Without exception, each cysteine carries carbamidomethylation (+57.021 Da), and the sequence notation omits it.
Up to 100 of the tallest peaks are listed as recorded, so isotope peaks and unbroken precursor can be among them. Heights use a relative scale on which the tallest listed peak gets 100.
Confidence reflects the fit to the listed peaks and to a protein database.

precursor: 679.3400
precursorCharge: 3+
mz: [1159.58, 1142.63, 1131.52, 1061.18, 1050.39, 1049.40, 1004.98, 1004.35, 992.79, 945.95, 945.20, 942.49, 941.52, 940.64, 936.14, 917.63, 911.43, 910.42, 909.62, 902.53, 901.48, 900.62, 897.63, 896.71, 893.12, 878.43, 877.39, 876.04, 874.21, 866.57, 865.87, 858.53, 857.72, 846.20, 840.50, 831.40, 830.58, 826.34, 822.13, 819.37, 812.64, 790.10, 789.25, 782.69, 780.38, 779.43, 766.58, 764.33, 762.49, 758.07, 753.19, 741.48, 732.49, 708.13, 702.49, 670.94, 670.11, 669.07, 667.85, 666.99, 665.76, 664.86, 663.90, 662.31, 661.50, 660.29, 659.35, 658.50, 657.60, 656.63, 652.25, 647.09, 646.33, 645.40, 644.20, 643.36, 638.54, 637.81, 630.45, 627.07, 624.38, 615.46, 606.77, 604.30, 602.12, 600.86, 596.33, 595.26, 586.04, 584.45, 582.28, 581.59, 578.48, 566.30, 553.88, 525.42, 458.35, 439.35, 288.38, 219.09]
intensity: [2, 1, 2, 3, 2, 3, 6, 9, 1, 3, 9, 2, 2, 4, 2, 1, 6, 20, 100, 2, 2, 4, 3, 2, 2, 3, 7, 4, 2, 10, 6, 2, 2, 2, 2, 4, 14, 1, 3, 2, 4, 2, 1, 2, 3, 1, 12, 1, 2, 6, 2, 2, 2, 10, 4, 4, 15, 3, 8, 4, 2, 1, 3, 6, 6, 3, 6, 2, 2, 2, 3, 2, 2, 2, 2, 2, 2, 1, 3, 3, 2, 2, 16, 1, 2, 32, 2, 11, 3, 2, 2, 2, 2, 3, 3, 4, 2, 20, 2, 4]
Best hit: FASAQQQLLGDPDFNKEK
Certainty: secure
Modified residues: none
Chemical formula: C90H138N24O30
Theoretical neutral mass: 2035.0011 Da
Mass error: -1.4 ppm
Bonds covered: 8 of 17
Protein's organism: Magallana gigas
Measured neutral mass: 2034.998 Da
Order not fixed by the main ion series: S3-A4, Q7-L9, G10-D11, D13-K18
Peaks accounted for: 909.62 is y16^2, 600.86 is y16-H2O^3, 439.35 is y7^2, 606.77 is y16^3, 830.58 is y14^2, 766.58 is y13^2, 945.20 is y17^2, 877.39 is y7, 525.42 is y9^2, 702.49 is y12^2, 219.09 is b2, 878.43 is y7 isotope, 1049.40 is y9, 780.38 is y6, 1159.58 is b11, 1050.39 is y9 isotope

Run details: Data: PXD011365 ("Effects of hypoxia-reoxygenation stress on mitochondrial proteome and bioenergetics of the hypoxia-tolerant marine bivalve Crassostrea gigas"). The origin of the sample is Magallana gigas. Recorded for this sample: material: gill mitochondria; extract: phosphoprotein-enriched mitochondrial proteins. Proteins were digested with trypsin. Fragments were measured at unit resolution, so match them within 0.5 m/z.